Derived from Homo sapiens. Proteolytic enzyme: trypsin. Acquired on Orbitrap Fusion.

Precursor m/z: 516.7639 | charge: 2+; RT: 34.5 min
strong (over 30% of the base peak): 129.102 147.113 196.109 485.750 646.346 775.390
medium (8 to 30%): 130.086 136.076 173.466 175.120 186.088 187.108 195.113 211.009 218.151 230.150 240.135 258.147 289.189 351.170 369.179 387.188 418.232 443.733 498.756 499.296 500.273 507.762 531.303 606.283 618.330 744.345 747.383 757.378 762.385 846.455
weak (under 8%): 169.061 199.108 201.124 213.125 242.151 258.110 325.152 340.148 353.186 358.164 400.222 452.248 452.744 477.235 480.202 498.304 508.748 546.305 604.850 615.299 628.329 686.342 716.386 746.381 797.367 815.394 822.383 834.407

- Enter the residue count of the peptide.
  Peptide length = 9 residues.

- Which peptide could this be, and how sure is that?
  1) [Formyl]-TKEEVEAAK (85%)

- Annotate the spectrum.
  129.102 -> y1-H2O, 130.086 -> y1-NH3, 147.113 -> y1, 201.124 -> y2-NH3, 218.151 -> y2, 230.150 -> a2, 240.135 -> b2-H2O, 258.147 -> b2, 289.189 -> y3, 358.164 -> int(EEV), 369.179 -> b3-H2O, 387.188 -> b3, 400.222 -> y4-H2O, 418.232 -> y4, 443.733 -> y8-NH3++, 452.248 -> y8++, 499.296 -> y5-H2O, 500.273 -> y5-NH3, 507.762 -> p-H2O++, 615.299 -> b5, 628.329 -> y6-H2O, 646.346 -> y6, 744.345 -> b6, 757.378 -> y7-H2O, 775.390 -> y7, 797.367 -> b7-H2O, 815.394 -> b7

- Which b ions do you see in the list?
  b2, b3, b5, b6 and b7.

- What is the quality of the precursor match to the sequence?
  The error is -0.2 ppm relative to the theoretical m/z of 516.7640.

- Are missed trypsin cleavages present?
  The enzyme failed to cut after K2, giving a count of 1.